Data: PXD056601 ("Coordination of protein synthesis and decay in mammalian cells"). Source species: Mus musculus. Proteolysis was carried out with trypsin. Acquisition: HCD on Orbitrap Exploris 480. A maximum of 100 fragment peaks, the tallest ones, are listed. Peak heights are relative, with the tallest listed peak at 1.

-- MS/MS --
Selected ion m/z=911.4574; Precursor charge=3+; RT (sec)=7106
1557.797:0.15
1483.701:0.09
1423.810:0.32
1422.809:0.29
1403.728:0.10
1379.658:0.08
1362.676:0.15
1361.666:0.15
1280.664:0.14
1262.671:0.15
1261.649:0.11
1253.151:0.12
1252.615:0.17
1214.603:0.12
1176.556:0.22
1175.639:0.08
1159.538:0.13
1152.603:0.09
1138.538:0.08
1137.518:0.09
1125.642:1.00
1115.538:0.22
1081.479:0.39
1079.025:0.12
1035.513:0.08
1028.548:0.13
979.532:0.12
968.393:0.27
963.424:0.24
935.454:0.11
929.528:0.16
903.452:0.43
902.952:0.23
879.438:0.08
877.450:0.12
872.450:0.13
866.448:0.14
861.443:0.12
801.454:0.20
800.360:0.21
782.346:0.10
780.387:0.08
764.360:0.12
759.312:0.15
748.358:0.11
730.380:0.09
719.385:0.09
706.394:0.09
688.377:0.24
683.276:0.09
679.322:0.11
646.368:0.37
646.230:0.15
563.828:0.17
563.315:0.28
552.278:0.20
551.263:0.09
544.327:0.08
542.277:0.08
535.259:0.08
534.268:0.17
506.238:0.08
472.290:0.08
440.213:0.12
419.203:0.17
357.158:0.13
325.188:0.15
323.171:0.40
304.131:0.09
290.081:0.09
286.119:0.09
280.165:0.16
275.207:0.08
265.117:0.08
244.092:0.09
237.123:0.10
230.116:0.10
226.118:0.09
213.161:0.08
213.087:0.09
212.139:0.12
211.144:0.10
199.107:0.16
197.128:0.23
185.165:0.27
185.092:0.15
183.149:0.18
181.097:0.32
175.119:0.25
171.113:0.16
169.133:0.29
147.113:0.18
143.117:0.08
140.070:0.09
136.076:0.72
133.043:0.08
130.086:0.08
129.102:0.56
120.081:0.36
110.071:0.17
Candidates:
- QTPPQPMQC(cam)ELPTVPVQIGSHFLK [90%]
PTMs: carbamidomethylation on C9; Calculated mass: 2731.3826 Da; Cleavages seen: 9 of 23; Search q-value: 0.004; Neutral mass: 2731.350 Da; Order not shown by the fragments: Q1-T2, P3-Q5, P6-L11, P12-V14, P15-V16, G19-S20, H21-L23
Ions assigned: 110.071 imm(H); 120.081 imm(F); 129.102 y1-18; 130.086 y1-17; 133.043 imm(C(cam)); 147.113 y1; 213.087 b2-17; 230.116 b2; 323.171 PPQ internal; 325.188 PVQ internal; 357.158 QPM internal; 534.268 b5-18; 535.259 b5-17; 544.327 y4; 551.263 PPQPM internal; 552.278 b5; 563.315 y10^2; 646.230 PMQC(cam)E internal; 679.322 PPQPMQ internal; 688.377 y6; 759.312 PMQC(cam)EL internal; 801.454 y7; 929.528 y8; 1125.642 y10; 1422.809 y13; 1423.810 y13+i
Apparently also in the isolation window: VIPLGGDC(cam)TVYPVFVNEAAYYEKK (3+, m/z 911.46): 213.161 b2; 275.207 y2; 730.380 y5; 872.450 y7; 1115.538 y9; 1214.603 y10; 1361.666 y11; 1557.797 y13